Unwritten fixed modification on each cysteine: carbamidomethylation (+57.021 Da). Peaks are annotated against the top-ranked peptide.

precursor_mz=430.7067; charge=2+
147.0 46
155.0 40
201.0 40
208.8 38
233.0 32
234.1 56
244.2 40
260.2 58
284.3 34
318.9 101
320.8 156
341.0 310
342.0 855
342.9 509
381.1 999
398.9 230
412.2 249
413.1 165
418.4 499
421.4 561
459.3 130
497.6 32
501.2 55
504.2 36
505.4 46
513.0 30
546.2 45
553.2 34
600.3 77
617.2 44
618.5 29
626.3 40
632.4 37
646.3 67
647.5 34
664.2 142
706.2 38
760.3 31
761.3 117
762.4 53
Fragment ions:
155.0	y1
504.2	y4
664.2	y5
761.3	y6
381.1	y6^2+
706.2	b6
646.3	y5-H2O
421.4	precursor-H2O^2+
647.5	y5-H2O iso1
762.4	y6 iso1
ID: VPCAYDK(+8) 95%
Modifications: a heavy SILAC label on K7 | Molecular formula: C31[13C]6H57N7[15N]2O12S | Calculated monoisotopic mass: 859.3989 Da | Precursor error: -0.1 ppm | Share of listed intensity explained: 34% | Bond coverage: 4 of 6 | Protein match: Crk-like protein (CRKL, P46109) | Organism: Homo sapiens | Observed mass: 859.399 Da

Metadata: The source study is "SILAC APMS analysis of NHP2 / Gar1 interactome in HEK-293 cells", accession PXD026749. Taxonomy: Homo sapiens. The sample: strain: HEK293 Flp-In T-REx; material: GFP-Trap immunoprecipitate from whole-cell extract; treatment: doxycycline induction of GFP-tagged bait; time: 3 h induction; extract: SDS-PAGE gel slices, in-gel trypsin digest; mixed silac conditions: parental control cells (light), GFP-NHP2 (medium), GFP-GAR1 (heavy). Proteolysis: trypsin. Spectra were acquired on LTQ Orbitrap Elite. Fragment m/z values are accurate only to about 0.5.